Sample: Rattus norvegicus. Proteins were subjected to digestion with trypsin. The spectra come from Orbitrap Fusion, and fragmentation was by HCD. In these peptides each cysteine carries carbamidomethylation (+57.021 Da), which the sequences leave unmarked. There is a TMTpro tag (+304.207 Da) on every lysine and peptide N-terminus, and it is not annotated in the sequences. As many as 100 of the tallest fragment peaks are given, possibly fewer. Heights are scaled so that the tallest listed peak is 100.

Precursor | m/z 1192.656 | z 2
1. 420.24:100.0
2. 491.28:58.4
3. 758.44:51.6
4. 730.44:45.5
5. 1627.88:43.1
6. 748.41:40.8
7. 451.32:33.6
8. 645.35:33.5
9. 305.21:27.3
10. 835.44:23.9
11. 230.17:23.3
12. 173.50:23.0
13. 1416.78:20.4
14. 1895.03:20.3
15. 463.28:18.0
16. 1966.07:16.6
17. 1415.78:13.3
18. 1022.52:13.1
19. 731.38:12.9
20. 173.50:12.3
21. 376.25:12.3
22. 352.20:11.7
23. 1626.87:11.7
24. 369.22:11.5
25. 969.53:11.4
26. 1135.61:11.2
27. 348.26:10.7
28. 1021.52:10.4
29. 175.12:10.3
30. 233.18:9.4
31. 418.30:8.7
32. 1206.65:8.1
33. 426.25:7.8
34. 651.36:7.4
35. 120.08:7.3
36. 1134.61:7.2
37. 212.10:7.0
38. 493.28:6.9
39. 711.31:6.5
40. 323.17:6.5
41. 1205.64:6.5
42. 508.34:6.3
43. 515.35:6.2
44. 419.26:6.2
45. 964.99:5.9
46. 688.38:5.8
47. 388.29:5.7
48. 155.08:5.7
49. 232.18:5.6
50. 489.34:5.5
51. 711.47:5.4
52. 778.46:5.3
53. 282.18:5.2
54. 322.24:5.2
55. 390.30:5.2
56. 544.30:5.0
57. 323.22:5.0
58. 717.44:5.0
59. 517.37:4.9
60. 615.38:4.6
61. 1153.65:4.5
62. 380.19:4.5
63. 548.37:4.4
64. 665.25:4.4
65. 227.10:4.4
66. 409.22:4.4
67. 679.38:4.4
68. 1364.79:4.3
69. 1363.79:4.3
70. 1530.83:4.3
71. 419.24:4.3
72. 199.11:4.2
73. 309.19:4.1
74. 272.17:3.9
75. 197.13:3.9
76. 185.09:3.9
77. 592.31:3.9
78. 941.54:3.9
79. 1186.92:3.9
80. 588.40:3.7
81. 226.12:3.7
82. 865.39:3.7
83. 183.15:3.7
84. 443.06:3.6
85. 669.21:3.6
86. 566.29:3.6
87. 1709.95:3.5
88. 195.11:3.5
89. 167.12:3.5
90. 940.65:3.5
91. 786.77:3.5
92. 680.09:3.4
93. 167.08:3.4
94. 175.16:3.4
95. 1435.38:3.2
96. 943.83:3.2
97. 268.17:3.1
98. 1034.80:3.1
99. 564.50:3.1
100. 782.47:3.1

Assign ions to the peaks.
{"175.12": "y1 +R", "272.17": "y2 +P", "369.22": "y3 +P", "426.25": "y4 +G", "651.36": "y6 +PQ", "748.41": "y7 +P", "835.44": "y8 +S", "1021.52": "y9 +W", "1134.61": "y10 +L", "1205.64": "y11 +A", "1415.78": "y13 +PL", "1626.87": "y15 +PN", "420.24": "b1 +D", "491.28": "b2 +A", "645.35": "b4 +PG", "758.44": "b5 +L", "969.53": "b7 +PN", "1363.79": "b11", "352.20": "y3-NH3", "409.22": "y4-NH3", "731.38": "y7-NH3", "463.28": "a2", "730.44": "a5", "941.54": "a7", "155.08": "internal PG", "167.08": "internal SP-H2O", "167.12": "internal PP-CO", "185.09": "internal SP", "195.11": "internal PP", "212.10": "internal PN", "226.12": "internal PQ", "268.17": "internal PGL", "282.18": "internal PLA", "323.17": "internal PPQ", "380.19": "internal PPQG", "493.28": "internal PNPLA", "305.21": "whole tag", "1022.52": "y9 isotope", "1206.65": "y11 isotope", "1364.79": "b11 isotope", "1416.78": "y13 isotope"}

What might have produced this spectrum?
DAPGLPNPLALWSPPQGPPR
How sure: 99%

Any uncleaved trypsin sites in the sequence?
Missed sites: 0.